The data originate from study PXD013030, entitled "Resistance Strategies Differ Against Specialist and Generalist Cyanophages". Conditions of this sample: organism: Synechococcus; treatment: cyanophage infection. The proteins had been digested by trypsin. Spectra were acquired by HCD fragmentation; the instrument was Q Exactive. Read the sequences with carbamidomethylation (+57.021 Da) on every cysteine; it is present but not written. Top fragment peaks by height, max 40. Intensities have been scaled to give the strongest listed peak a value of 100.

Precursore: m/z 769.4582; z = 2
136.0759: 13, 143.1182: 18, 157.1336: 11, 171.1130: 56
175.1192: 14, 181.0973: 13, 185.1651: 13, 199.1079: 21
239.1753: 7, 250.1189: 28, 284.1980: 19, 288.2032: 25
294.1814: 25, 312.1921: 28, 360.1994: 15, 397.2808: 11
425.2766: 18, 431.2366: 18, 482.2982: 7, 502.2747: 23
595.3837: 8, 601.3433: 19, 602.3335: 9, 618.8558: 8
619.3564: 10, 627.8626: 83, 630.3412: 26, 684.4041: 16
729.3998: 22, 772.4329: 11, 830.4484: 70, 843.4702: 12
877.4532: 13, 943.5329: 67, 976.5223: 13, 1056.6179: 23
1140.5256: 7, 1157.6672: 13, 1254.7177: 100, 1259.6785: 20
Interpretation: AVIPTIITQVAAGQR
Match probability: 0.99
Mods: none | Chemical formula: C68H120N20O20 | Calculated monoisotopic mass: 1536.8988 Da | Mass error: +2.0 ppm | Backbone bonds with an ion: 12 of 14 | Observed mass: 1536.902 Da
Assignments: 143.1182 = a2, 171.1130 = b2, 175.1192 = y1, 181.0973 = int. PT-H2O, 199.1079 = int. PT, 284.1980 = b3, 294.1814 = int. IPT-H2O, 312.1921 = int. IPT, 360.1994 = y3, 425.2766 = int. IPTI, 431.2366 = y4, 482.2982 = b5, 502.2747 = y5, 595.3837 = b6, 601.3433 = y6, 618.8558 = y12-H2O++, 619.3564 = y12-H2O++ iso1, 627.8626 = y12++, 684.4041 = y13++, 729.3998 = y7, 830.4484 = y8, 943.5329 = y9, 1056.6179 = y10, 1157.6672 = y11, 1254.7177 = y12